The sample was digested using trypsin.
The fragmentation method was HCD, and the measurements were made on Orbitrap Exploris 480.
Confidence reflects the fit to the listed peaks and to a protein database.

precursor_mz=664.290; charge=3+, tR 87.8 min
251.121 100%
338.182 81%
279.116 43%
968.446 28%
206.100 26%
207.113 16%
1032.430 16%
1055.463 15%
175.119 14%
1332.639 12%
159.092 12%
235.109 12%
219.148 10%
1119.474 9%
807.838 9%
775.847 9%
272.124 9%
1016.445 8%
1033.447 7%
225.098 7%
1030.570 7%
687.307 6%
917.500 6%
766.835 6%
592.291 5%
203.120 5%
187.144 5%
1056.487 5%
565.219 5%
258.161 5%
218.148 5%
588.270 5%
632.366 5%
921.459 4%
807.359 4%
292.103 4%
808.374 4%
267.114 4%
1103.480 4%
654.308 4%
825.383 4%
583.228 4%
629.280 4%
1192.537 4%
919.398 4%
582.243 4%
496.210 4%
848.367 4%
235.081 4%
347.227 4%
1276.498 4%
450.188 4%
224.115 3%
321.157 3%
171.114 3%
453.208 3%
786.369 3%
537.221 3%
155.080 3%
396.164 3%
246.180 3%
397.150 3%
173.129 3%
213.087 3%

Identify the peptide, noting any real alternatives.
MFVWGNHSPTM[Oxidation]YADYR (0.95)

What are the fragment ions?
y1 +R (175.119), y2 +Y (338.182), y3 +D (453.208), y5 +YA (687.307), y9 (1119.474), b2 +MF (279.116), y2-NH3 (321.157), y8-CH4SO (968.446), y10-CH4SO (1192.537), y14-NH3++ (848.367), a2 (251.121), internal YA-CO (207.113), internal HS (225.098), internal YA (235.109), internal GNHS (396.164), immonium W (159.092)

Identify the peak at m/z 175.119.
That's y1 at m/z 175.119, in other words the last residue (R), charge 1+.